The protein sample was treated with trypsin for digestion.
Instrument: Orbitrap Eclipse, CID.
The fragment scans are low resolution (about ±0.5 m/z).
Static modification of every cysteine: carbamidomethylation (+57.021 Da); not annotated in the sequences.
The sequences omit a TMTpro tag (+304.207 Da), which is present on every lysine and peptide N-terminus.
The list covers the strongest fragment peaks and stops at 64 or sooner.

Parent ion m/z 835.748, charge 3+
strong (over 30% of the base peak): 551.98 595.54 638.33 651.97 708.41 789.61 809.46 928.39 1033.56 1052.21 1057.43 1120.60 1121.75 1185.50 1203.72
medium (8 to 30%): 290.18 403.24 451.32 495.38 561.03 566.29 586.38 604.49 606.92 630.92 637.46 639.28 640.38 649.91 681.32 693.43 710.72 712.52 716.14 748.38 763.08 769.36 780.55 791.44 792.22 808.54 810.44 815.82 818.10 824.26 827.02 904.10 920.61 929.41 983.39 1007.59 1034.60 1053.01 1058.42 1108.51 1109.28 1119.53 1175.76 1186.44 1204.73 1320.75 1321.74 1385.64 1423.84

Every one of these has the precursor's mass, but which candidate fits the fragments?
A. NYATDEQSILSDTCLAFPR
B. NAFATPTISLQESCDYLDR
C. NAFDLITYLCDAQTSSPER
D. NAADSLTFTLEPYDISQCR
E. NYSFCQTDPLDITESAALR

Answer: B

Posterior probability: 0.99
Identified fragments: y2 at 290.18; y3 at 403.24; y4 at 566.29; b9-H2O++ at 595.54; b9++ at 604.49; b3 at 637.46; y10++ at 649.91; b10-H2O++ at 651.97; y5 at 681.32; y11++ at 693.43; b4 at 708.41; b11-H2O++ at 716.14; b12-H2O++ at 780.55; b12++ at 789.61; b5-H2O or y13-H2O++ at 791.44; b5 at 809.46; b5 isotope at 810.44; b14-H2O++ at 904.10; y7 at 928.39; y7 isotope at 929.41; b7 at 1007.59; b16++ at 1052.21; y8 at 1057.43; y8 isotope at 1058.42; b17++ at 1108.51; b8 at 1120.60; b8 isotope at 1121.75; y9 at 1185.50; y9 isotope at 1186.44; b10 at 1320.75; b10 isotope at 1321.74; y11 at 1385.64